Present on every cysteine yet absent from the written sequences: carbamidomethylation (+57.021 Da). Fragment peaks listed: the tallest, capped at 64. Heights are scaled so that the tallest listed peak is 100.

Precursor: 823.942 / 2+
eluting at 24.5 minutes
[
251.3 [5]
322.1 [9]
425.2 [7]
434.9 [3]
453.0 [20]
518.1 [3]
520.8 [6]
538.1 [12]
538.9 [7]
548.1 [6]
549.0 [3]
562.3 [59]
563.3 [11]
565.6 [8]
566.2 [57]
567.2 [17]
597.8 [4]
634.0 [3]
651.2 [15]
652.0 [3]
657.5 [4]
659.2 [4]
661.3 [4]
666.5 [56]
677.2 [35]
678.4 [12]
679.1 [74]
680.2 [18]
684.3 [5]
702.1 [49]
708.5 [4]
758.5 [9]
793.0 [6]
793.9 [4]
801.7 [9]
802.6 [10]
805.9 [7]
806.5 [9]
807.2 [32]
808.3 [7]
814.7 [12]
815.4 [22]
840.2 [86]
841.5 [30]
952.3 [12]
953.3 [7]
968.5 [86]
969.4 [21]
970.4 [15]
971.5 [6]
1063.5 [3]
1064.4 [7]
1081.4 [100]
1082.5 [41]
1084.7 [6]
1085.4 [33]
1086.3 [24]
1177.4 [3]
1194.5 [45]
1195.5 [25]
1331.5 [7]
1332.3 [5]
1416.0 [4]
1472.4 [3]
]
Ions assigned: 425.2: a4 | 434.9: b4-18 | 453.0: b4 | 538.1: a5 | 548.1: b5-18 | 549.0: b5-18 M+1 | 562.3: y5 | 563.3: y5 M+1 | 566.2: b5 | 567.2: b5 M+1 | 597.8: y10^2+ | 651.2: a6 | 659.2: y6-18 | 661.3: b6-18 | 666.5: y11^2+ | 677.2: y6 | 678.4: y6 M+1 | 679.1: b6 | 680.2: b6 M+1 | 702.1: y12^2+ | 758.5: y13^2+ | 807.2: b7 | 808.3: b7 M+1 | 814.7: parent-18^2+ | 840.2: y7 | 952.3: b8-18 | 968.5: y8 | 969.4: y8 M+1 | 1063.5: y9-18 | 1064.4: y9-17 | 1081.4: y9 | 1082.5: y9 M+1 | 1085.4: b9 | 1086.3: b9 M+1 | 1177.4: y10-17 | 1194.5: y10 | 1195.5: y10 M+1 | 1331.5: y11 | 1332.3: y11 M+1
Likeliest peptide: MLAHLLKYDTTQGR - very strong
Modified residues: none | Elemental formula: C72H119N21O21S | Calculated mass: 1645.8610 Da | Intensity explained: 84% | Species: Trichococcus patagoniensis

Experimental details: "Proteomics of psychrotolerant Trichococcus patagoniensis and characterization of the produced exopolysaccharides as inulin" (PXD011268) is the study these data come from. Sample source (organism): Trichococcus patagoniensis. For digestion, trypsin was used. The fragmentation method was CID, and the measurements were made on LTQ Orbitrap. MS2 resolution: low (0.5 m/z tolerance).